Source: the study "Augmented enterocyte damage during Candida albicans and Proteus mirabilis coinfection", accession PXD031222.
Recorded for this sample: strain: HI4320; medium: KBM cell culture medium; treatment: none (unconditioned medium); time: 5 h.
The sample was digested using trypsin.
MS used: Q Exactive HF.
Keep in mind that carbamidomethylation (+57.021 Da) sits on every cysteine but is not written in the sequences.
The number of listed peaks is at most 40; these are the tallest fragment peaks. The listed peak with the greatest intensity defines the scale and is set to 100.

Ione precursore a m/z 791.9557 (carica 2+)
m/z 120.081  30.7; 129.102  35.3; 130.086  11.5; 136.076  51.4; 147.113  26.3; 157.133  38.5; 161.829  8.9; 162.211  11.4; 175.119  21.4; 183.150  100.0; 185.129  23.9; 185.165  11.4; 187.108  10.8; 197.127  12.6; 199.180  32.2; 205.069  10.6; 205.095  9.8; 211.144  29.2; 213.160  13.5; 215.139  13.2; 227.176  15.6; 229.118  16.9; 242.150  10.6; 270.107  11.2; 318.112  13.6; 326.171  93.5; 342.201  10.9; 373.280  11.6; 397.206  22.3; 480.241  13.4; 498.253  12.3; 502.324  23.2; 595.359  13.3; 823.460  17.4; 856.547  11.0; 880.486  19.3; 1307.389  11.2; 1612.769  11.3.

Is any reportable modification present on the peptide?
No modification to report.

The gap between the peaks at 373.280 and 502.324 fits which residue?
The step is 129.044; glutamate (E) has residue mass 129.043 and matches it.

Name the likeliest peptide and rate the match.
PLDATQTAALVELLK [99%]

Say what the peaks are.
- y1, 147.113
- y3, 373.280
- y4, 502.324
- y8, 856.547
- b2, 211.144
- b3, 326.171
- b4, 397.206
- b5, 498.253
- y1-H2O, 129.102
- y1-NH3, 130.086
- b5-H2O, 480.241
- a2, 183.150
- AL-CO internal, 157.133
- AL internal, 185.129
- LV-CO internal, 185.165
- LL-CO internal, 199.180
- LV internal, 213.160
- LL internal, 227.176
- LD internal, 229.118
- LVE internal, 342.201

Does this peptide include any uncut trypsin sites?
None present.

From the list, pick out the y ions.
y1, y3, y4 and y8.